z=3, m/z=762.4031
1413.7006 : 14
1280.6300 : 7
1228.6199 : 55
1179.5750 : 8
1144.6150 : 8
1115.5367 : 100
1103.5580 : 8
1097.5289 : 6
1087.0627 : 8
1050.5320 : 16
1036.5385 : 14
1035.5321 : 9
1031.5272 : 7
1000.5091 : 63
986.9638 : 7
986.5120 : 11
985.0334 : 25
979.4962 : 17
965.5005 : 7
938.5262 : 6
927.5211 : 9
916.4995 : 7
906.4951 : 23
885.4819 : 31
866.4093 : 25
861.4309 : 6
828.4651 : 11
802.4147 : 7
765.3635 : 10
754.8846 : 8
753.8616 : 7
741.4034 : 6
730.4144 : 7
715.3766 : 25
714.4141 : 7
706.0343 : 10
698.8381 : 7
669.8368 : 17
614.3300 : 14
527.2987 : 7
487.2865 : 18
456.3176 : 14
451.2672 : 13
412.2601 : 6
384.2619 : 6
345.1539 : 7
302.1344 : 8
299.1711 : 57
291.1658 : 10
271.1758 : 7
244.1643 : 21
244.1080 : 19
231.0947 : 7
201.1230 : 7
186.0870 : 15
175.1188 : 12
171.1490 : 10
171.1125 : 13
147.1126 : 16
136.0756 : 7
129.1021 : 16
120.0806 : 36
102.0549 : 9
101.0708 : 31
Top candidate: LGM[Oxidation]NGQQIALVLDKQTDSLPK
Estimated probability: 0.90
Calculated mass: 2284.2097 Da; Matched intensity: 13%; Bonds covered: 8 of 20; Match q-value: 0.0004; Stretches of unproven order: L1-G2, M3-N4, G5-I8, A9-V11, K14-L19
Annotated peaks: {"147.1126": "y1", "244.1643": "y2", "916.4995": "y8", "1031.5272": "y9", "1144.6150": "y10", "714.4141": "y13^2", "927.5211": "y17^2", "171.1125": "b2", "129.1021": "y1-H2O", "101.0708": "Q immonium"}
Likely co-fragmented peptide: GWTEALTM[Oxidation]MPVGSK, 2+, precursor 762.37. Ions: b2 244.1080, y3 291.1658, b3 345.1539, y5 487.2865, y7 765.3635, y8 866.4093, y9 979.4962, y10 1050.5320, y11 1179.5750

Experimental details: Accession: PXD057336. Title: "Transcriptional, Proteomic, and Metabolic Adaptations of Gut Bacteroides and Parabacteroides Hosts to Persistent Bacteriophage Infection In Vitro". Proteins were proteolysed with trypsin. Fragment spectra were generated by HCD and measured on Orbitrap Exploris 480.